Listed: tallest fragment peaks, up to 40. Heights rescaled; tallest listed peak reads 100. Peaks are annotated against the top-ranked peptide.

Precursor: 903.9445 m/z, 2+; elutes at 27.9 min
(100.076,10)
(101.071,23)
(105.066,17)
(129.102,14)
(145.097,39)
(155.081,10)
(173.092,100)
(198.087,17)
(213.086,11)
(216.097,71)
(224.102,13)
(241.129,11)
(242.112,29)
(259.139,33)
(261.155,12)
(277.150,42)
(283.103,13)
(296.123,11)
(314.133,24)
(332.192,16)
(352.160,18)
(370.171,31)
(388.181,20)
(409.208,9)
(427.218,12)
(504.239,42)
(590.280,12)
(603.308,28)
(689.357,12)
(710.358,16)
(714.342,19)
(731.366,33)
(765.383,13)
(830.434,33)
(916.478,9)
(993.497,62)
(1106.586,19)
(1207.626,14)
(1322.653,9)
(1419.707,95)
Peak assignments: 261.155 [y2]; 332.192 [y3]; 504.239 [y5]; 603.308 [y6]; 731.366 [y7]; 830.434 [y8]; 993.497 [y9]; 1106.586 [y10]; 1207.626 [y11]; 1322.653 [y12]; 1419.707 [y13]; 710.358 [y13++]; 173.092 [b2]; 388.181 [b4]; 129.102 [y1-H2O]; 714.342 [y7-NH3]; 765.383 [y14-H2O++]; 155.081 [b2-H2O]; 242.112 [b3-H2O]; 370.171 [b4-H2O]; 145.097 [a2]; 198.087 [int SQ-H2O]; 213.086 [int PD]; 216.097 [int SQ]; 296.123 [int PDT-H2O]; 314.133 [int PDT]; 427.218 [int PDTI]; 590.280 [int PDTIY]; 101.071 [immonium Q]
Top hit: ATSQPDTIYVQVGDANK
Chance of being right: 99%
PTMs: none
Calculated mass: 1805.8796 Da
Precursor mass error: -2.8 ppm
Explained intensity: 82%
Backbone bonds with an ion: 12 of 16

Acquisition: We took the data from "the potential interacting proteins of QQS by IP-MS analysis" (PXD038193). The sample material stems from Arabidopsis thaliana. Sample conditions: material: anthers; time: flower stage 12-15; genotype: QQS overexpression (35S:QQS-GFP); extract: anti-GFP immunoprecipitation. The enzyme used for digestion was trypsin. MS2 spectra: HCD, acquired on LTQ.